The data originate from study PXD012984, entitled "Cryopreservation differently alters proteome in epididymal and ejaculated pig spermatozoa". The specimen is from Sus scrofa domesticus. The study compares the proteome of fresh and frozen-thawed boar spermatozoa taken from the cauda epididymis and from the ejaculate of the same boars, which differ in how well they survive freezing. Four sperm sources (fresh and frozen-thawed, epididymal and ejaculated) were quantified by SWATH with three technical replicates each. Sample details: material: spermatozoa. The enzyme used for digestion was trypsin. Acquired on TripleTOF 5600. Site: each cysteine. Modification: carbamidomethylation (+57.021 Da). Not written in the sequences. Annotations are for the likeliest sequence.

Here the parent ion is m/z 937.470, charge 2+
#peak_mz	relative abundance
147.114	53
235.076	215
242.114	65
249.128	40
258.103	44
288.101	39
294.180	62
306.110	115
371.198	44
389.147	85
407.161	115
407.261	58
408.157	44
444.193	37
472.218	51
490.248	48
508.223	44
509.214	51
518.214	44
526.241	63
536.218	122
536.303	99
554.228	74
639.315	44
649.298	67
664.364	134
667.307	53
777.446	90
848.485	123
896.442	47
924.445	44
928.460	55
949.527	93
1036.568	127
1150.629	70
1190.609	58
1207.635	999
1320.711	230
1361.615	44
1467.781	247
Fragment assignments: 147.11 [y1], 294.18 [y2], 407.26 [y3], 536.30 [y4], 664.36 [y5], 777.45 [y6], 848.49 [y7], 949.53 [y8], 1036.57 [y9], 1150.63 [y10], 1207.64 [y11], 1320.71 [y12], 1467.78 [y13], 235.08 [b2], 306.11 [b3], 407.16 [b4], 554.23 [b5], 667.31 [b6], 1190.61 [y11-NH3], 242.11 [b3-CH4SO], 288.10 [b3-H2O], 389.15 [b4-H2O], 536.22 [b5-H2O], 649.30 [b6-H2O], 639.32 [a6], 928.46 [precursor-H2O 2+]
Likeliest peptide: M(ox)SATFIGNSTAIQELFK, probability 90% / MSSTFIGNSTAIQELFK, probability 10%
More than one peptide fits the precursor and some of the fragments.
Chemical formula: C83H132N20O27S | Monoisotopic mass: 1872.9292 Da | Backbone bonds with an ion: 15 of 16 | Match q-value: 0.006 | Order not shown by the fragments: M1-S2